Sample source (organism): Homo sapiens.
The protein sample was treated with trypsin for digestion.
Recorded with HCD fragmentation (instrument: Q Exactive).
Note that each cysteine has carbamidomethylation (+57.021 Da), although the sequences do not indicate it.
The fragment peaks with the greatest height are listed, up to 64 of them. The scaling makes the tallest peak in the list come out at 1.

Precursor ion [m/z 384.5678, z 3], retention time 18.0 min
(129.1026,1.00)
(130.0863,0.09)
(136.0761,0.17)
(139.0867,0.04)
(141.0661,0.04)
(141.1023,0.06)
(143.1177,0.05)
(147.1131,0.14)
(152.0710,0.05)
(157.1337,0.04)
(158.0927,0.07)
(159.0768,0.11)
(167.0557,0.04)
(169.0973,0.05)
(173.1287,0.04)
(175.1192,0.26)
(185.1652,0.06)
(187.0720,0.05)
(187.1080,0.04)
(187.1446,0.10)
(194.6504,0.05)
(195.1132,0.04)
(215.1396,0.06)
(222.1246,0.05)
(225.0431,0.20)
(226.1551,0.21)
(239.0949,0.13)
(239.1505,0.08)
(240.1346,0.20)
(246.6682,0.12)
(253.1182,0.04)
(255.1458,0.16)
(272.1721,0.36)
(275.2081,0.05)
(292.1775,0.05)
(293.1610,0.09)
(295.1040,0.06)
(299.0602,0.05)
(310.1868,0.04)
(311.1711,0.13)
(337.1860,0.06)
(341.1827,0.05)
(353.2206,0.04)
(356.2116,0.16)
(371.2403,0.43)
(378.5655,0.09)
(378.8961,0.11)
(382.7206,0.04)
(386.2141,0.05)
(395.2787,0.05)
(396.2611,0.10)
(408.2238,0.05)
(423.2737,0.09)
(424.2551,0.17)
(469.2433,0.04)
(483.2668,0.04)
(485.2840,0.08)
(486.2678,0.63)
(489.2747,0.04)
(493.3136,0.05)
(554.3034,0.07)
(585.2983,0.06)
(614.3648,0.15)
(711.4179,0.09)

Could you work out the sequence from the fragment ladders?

The precursor at m/z 384.5678 with charge 3+ has a neutral mass of 1150.682 Da.

y-ion series, C-terminus onward, starting at 19.018 (water plus a proton):
y1 175.1192: +156.1014 = R
y2 272.1721: +97.0529 = P
y3 371.2403: +99.0682 = V
y4 486.2678: +115.0275 = a mass that would fit D
y5 614.3648: +128.0970 = K
y6 711.4179: +97.0531 = P
Final y -> MH+: 440.27 = a gap, left open

From these steps alone: [440.27]PK[115.0275]VPR.

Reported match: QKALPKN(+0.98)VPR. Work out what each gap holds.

Gap 440.27 -> QKAL (440.275)
Gap 115.0275 -> N(+0.98) (115.027)
The peptide's calculated mass is 1150.682 Da.

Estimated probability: 0.99
Identified fragments: 158.0927 is y1-NH3; 175.1192 is y1; 226.1551 is internal PK; 239.1505 is b2-H2O; 240.1346 is b2-NH3; 255.1458 is y2-NH3; 272.1721 is y2; 310.1868 is b3-H2O; 311.1711 is b3-NH3; 341.1827 is internal PKN(+0.98); 356.2116 is y6^2; 371.2403 is y3; 378.5655 is precursor-H2O^3; 378.8961 is precursor-NH3^3; 382.7206 is b7-NH3^2; 423.2737 is b4-H2O; 424.2551 is b4-NH3; 469.2433 is y4-NH3; 486.2678 is y4; 614.3648 is y5; 711.4179 is y6